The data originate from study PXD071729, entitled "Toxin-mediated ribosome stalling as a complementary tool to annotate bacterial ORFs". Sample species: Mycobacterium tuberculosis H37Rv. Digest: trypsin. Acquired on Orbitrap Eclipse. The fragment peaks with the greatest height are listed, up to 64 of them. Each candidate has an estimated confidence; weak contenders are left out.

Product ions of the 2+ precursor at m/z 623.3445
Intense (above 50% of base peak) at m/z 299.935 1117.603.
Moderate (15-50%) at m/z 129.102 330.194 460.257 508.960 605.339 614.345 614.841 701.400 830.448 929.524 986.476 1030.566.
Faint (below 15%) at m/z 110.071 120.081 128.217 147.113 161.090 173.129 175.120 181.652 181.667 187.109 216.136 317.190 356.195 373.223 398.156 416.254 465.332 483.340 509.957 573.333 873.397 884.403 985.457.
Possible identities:
* KSTVEQLSPTR | 99%
Mods: none
Elemental formula: C52H92N16O19
Precursor mass error: +1.6 ppm
Intensity explained: 45%
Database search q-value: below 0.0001
Protein: Trigger factor (tig, P9WG55)
Protein positions: 2-12
Taxon: Mycobacterium tuberculosis
Precursor neutral mass: 1244.674 Da
Residues whose order the peaks leave open: P9-T10
Peaks accounted for:
- 175.120: y1
- 216.136: b2
- 317.190: b3
- 356.195: y3-NH3
- 373.223: y3
- 416.254: b4
- 460.257: y4
- 573.333: y5
- 614.345: p-H2O²⁺
- 614.841: p-NH3²⁺
- 701.400: y6
- 830.448: y7
- 929.524: y8
- 1030.566: y9
- 1117.603: y10